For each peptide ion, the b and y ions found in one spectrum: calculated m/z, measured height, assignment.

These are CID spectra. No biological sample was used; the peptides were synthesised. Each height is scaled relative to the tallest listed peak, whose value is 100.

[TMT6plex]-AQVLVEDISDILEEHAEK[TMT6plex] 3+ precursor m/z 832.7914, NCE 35
-----
#1 301.207 4% b1
#2 357.211 22% y4++
#3 376.276 36% y1
#4 421.732 6% y5++
#5 429.266 14% b2
#6 486.253 9% y6++
#7 505.318 59% y2
#8 528.334 22% b3
#9 542.795 13% y7++
#10 576.355 100% y3
#11 599.337 37% y8++
#12 641.418 46% b4
#13 656.851 8% y9++
#14 700.367 9% y10++
#15 713.414 77% y4
#16 740.487 47% b5
#17 756.909 15% y11++
#18 814.422 9% y12++
#19 842.457 27% y5
#20 869.529 24% b6
#21 878.944 3% y13++
#22 928.478 9% y14++
#23 961.009 51% b15++
#24 971.500 45% y6
#25 984.556 71% b7
#26 996.528 51% b16++
#27 1034.554 3% y16++
#28 1061.049 35% b17++
#29 1084.584 32% y7
#30 1097.640 18% b8
#31 1098.583 14% y17++
#32 1184.672 7% b9
#33 1197.668 5% y8
#34 1299.699 44% b10
#35 1312.695 4% y9
#36 1399.727 7% y10
#37 1412.783 17% b11
#38 1525.867 10% b12
#39 1627.838 1% y12
#40 1654.910 9% b13
#41 1756.880 1% y13
#42 1783.953 16% b14
-----

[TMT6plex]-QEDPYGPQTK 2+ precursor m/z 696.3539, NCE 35
-----
#1 248.160 8% y2
#2 265.650 2% y5++
#3 358.229 2% b1
#4 376.219 6% y3
#5 453.222 3% y8++
#6 473.272 3% y4
#7 487.271 5% b2
#8 517.743 4% y9++
#9 530.293 18% y5
#10 602.298 100% b3
#11 790.409 80% y7
#12 862.414 18% b5
#13 905.436 6% y8
#14 919.436 22% b6
#15 1016.489 4% b7
#16 1034.479 1% y9
#17 1144.547 10% b8
#18 1245.595 4% b9
-----

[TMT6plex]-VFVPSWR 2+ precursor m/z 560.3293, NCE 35
-----
#1 175.119 15% y1
#2 322.679 32% y5++
#3 329.239 53% b1
#4 361.198 4% y2
#5 448.230 6% y3
#6 476.307 47% b2
#7 545.283 47% y4
#8 575.375 100% b3
#9 644.352 16% y5
#10 672.428 3% b4
#11 759.460 41% b5
#12 791.420 98% y6
#13 945.540 21% b6
-----

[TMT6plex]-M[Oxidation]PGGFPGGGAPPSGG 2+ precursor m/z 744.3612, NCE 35
-----
#1 317.146 5% y4
#2 377.206 4% b1
#3 414.198 80% y5
#4 485.235 3% y6
#5 531.280 1% b3
#6 542.257 4% y7
#7 588.301 3% b4
#8 599.278 3% y8
#9 656.300 3% y9
#10 753.353 20% y10
#11 889.444 1% b7
#12 900.421 2% y11
#13 946.465 2% b8
#14 957.442 1% y12
#15 1003.487 3% b9
#16 1074.524 100% b10
#17 1111.517 5% y14
-----

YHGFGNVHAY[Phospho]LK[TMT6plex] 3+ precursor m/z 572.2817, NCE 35
-----
#1 301.130 22% b2
#2 358.151 2% b3
#3 376.276 5% y1
#4 402.217 4% y4++
#5 456.709 3% b8++
#6 470.746 5% y5++
#7 489.360 4% y2
#8 492.228 2% b9++
#9 505.219 1% b4
#10 520.281 2% y6++
#11 605.813 8% y8++
#12 613.743 2% b10++
#13 670.285 3% b11++
#14 679.347 9% y9++
#15 707.858 100% y10++
#16 732.389 4% y3
#17 775.352 2% b7
#18 776.387 2% y11++
#19 803.427 5% y4
#20 912.411 1% b8
#21 940.485 1% y5
-----

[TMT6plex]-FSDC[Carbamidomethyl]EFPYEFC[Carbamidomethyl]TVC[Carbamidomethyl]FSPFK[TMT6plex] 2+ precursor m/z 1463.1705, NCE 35
-----
#1 464.271 2% b2
#2 579.298 40% b3
#3 620.397 46% y3
#4 707.429 23% y4
#5 739.328 9% b4
#6 854.497 12% y5
#7 868.371 48% b5
#8 1014.528 60% y6
#9 1015.439 100% b6
#10 1112.492 2% b7
#11 1113.596 19% y7
#12 1214.644 12% y8
#13 1275.055 5% y18++
#14 1275.555 16% b8
#15 1374.675 20% y9
#16 1404.598 41% b9
#17 1521.743 32% y10
#18 1551.666 15% b10
#19 1650.786 17% y11
#20 1711.697 6% b11
#21 1812.745 6% b12
#22 1813.849 6% y12
#23 1910.902 64% y13
#24 1911.813 72% b13
-----

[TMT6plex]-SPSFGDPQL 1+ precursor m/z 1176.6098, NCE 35
-----
#1 501.287 1% b3
#2 648.355 3% b4
#3 705.377 2% b5
#4 820.404 100% b6
#5 860.415 10% y8
#6 1045.515 5% b8
-----

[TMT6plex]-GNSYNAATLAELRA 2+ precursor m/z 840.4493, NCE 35
-----
#1 287.192 2% b1
#2 359.240 36% y3
#3 401.235 9% b2
#4 488.267 14% b3
#5 559.320 8% y5
#6 596.820 3% y11++
#7 640.336 15% y12++
#8 651.330 14% b4
#9 672.404 6% y6
#10 765.373 33% b5
#11 773.452 16% y7
#12 795.925 100% b13++
#13 844.489 3% y8
#14 907.447 22% b7
#15 915.526 14% y9
#16 1008.495 23% b8
#17 1029.569 19% y10
#18 1121.579 18% b9
#19 1192.616 33% b10
#20 1279.664 8% y12
#21 1321.659 49% b11
#22 1393.707 5% y13
#23 1434.743 5% b12
-----

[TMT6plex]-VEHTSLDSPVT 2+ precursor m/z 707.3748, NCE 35
-----
#1 316.187 8% y3
#2 403.219 4% y4
#3 448.756 1% b6++
#4 458.281 1% b2
#5 506.269 11% b7++
#6 518.246 1% y5
#7 549.785 19% b8++
#8 595.340 5% b3
#9 598.311 44% b9++
#10 631.330 2% y6
#11 647.846 100% b10++
#12 696.388 3% b4
#13 783.420 4% b5
#14 819.409 1% y8
#15 896.504 7% b6
#16 1011.531 15% b7
#17 1098.563 20% b8
-----

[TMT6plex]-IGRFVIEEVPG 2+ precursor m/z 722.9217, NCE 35
-----
#1 458.303 1% b6++
#2 522.824 5% b7++
#3 587.345 61% b8++
#4 636.879 100% b9++
#5 685.406 6% b10++
#6 802.514 1% b5
#7 915.598 2% b6
#8 1044.640 1% b7
#9 1102.589 1% y10
#10 1173.683 9% b8
#11 1272.751 26% b9
-----